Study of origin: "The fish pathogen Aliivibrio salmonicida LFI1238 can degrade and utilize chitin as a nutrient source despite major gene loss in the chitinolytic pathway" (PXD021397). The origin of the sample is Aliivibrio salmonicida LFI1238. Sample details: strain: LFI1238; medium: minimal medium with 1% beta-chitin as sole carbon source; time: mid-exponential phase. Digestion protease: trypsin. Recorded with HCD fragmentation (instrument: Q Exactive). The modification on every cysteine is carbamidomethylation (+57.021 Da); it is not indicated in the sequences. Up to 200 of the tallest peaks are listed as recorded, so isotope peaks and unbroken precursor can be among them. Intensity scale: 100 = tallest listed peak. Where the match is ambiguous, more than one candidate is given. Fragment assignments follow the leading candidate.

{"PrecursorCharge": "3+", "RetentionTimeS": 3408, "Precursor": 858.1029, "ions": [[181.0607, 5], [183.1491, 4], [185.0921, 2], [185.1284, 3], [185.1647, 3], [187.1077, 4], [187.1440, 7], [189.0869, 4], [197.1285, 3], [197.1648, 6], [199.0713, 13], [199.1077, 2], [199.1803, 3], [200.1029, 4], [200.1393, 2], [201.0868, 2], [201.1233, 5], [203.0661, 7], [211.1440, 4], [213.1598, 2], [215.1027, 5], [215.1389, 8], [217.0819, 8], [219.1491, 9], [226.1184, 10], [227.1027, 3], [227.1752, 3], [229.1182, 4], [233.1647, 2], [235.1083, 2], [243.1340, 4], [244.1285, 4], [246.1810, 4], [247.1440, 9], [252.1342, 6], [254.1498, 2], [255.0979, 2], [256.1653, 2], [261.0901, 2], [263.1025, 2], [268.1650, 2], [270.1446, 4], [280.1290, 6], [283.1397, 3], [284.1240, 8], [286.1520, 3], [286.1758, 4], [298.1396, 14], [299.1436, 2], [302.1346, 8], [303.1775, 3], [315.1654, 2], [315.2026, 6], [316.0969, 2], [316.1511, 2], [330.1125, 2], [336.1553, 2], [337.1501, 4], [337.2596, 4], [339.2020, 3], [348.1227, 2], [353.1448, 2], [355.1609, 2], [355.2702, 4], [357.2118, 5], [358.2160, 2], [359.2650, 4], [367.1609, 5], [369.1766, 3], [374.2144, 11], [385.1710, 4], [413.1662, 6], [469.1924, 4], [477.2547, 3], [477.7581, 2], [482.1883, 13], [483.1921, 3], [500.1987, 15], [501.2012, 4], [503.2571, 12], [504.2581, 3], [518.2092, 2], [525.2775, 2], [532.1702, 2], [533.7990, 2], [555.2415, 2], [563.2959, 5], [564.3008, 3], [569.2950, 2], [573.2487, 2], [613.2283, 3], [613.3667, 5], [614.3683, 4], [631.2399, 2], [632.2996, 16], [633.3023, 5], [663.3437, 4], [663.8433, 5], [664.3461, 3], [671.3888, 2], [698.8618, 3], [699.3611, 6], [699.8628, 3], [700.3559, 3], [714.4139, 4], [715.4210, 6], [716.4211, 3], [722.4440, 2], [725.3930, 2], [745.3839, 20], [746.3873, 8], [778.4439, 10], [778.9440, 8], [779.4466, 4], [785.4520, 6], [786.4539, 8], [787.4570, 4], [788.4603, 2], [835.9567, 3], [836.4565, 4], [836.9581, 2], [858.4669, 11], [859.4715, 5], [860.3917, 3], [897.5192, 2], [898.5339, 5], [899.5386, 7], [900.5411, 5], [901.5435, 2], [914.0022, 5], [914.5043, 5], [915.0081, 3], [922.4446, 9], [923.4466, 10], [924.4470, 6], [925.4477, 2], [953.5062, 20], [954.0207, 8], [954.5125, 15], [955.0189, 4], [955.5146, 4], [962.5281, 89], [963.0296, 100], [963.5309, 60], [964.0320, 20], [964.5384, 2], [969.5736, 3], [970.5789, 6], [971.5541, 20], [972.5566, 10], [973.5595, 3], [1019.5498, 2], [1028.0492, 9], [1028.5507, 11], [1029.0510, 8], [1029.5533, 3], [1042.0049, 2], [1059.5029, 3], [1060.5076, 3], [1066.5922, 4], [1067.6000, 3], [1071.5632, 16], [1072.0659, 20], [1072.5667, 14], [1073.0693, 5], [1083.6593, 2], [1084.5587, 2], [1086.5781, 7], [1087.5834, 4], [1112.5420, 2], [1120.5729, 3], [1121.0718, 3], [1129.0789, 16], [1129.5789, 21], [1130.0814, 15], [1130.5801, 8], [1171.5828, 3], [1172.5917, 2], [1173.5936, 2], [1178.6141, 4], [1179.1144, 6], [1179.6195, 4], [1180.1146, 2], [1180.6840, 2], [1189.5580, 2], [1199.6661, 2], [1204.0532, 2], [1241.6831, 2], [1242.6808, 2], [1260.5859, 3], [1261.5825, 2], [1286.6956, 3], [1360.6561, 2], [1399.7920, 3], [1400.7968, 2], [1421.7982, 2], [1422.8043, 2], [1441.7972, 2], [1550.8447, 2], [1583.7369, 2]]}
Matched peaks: 963.0296 (y17^2 13C), 962.5281 (y17^2), 963.5309 (y17^2 13C2), 1129.5789 (y20^2 13C), 745.3839 (y6), 964.0320 (y17^2 13C3), 971.5541 (y8), 1072.0659 (y19^2 13C), 1129.0789 (y20^2), 632.2996 (y5), 1071.5632 (y19^2), 500.1987 (b5-H2O), 1130.0814 (y20^2 13C2), 1072.5667 (y19^2 13C2), 298.1396 (b3-H2O), 199.0713 (b2-H2O), 503.2571 (y4), 1028.5507 (y18^2 13C), 374.2144 (y3), 778.4439 (y13^2), 972.5566 (y8 13C), 1028.0492 (y18^2), 778.9440 (y13^2 13C), 217.0819 (b2), 302.1346 (internal SVD), 746.3873 (y6 13C), 1029.0510 (y18^2 13C2), 284.1240 (internal SVD-H2O), 954.0207 (y17-NH3^2), 215.1389 (internal LE-CO), 1130.5801 (y20^2 13C3), 1086.5781 (y9), 203.0661 (internal DS), 413.1662 (b4-H2O), 1179.1144 (y21^2 13C), 252.1342 (y4^2), 201.1233 (internal LS), 1073.0693 (y19^2 13C3), 914.5043 (y16^2 13C), 914.0022 (y16^2), 215.1027 (internal VD), 633.3023 (y5 13C), 189.0869 (a2), 1087.5834 (y9 13C), 229.1182 (internal ID), 1179.6195 (y21^2 13C2), 187.1077 (internal SV), 1178.6141 (y21^2), 779.4466 (y13^2 13C2), 501.2012 (b5-H2O 13C), 200.1029 (internal AQ), 836.4565 (y14^2 13C), 243.1340 (internal LE), 199.1803 (internal LL-CO), 1029.5533 (y18^2 13C3), 835.9567 (y14^2), 227.1752 (internal LL), 973.5595 (y8 13C2), 286.1520 (y2-NH3), 369.1766 (internal PGVD), 1121.0718 (y20-NH3^2 13C), 504.2581 (y4 13C), 915.0081 (y16^2 13C2), 1120.5729 (y20-NH3^2), 303.1775 (y2), 1286.6956 (y11), 525.2775 (internal PGVDR), 836.9581 (y14^2 13C2), 316.1511 (b3), 1199.6661 (y10), 201.0868 (internal EA), 518.2092 (b5), 299.1436 (b3-H2O 13C), 254.1498 (internal PGV), 631.2399 (b6-H2O), 1180.1146 (y21^2 13C3), 1583.7369 (b15-H2O)
Rank 1: ESVDSMPGVDRLSIDLLLEEAQR
Match confidence: secure
Mass error: +0.7 ppm
Explained intensity: 62%
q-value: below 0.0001
Source protein: Delta-aminolevulinic acid dehydratase (hemB, B6EHB2)
Location: 51-73
Species: Aliivibrio salmonicida
Residues whose order the peaks leave open: E1-S2, G8-V9, R11-L12, Q22-R23